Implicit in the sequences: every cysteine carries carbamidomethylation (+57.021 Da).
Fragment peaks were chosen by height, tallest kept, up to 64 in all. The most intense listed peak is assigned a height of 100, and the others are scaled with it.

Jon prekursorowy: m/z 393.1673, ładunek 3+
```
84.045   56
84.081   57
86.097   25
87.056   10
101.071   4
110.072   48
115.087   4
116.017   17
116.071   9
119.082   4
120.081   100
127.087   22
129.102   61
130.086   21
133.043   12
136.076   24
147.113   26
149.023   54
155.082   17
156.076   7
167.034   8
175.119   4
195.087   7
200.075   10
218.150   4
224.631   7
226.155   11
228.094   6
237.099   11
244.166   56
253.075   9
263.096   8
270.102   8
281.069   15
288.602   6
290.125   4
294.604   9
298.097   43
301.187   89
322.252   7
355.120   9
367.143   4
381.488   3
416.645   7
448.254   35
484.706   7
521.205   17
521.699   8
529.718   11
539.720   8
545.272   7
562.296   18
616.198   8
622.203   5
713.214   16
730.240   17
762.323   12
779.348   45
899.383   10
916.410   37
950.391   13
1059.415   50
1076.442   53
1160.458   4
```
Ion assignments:
mz,ion
147.113,y1 +K
244.166,y2 +P
301.187,y3 +G
448.254,y4 +F
224.631,y4++
562.296,y5 +N
779.348,y7 +GC
916.410,y8 +H
1076.442,y9 +C
200.075,b3++ +TCH
616.198,b5 +GC
730.240,b6 +N
129.102,y1-H2O
130.086,y1-NH3
226.155,y2-H2O
545.272,y5-NH3
762.323,y7-NH3
899.383,y8-NH3
1059.415,y9-NH3
713.214,b6-NH3
127.087,internal-GP-CO
155.082,internal-GP
195.087,internal-HG
270.102,internal-CH-CO
298.097,internal-CH
355.120,internal-CHG
84.081,imm(K-NH3)
87.056,imm(N)
110.072,imm(H)
120.081,imm(F)
133.043,imm(C(cam))
Proposed peptide: TCHGCNFGPK (0.99)
PTMs: only the fixed ones
Molecular formula: C48H72N16O15S2
Calculated mass: 1176.4804 Da
Precursor error: -0.3 ppm
Explained intensity: 71%
Bond coverage: 8 of 9
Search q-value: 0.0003
Order not shown by the fragments: G4-C5

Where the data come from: The origin of the sample is Nematostella vectensis. Digested with trypsin. The data come from Q Exactive. The software merged each recognised isotope cluster into one peak at charge 1.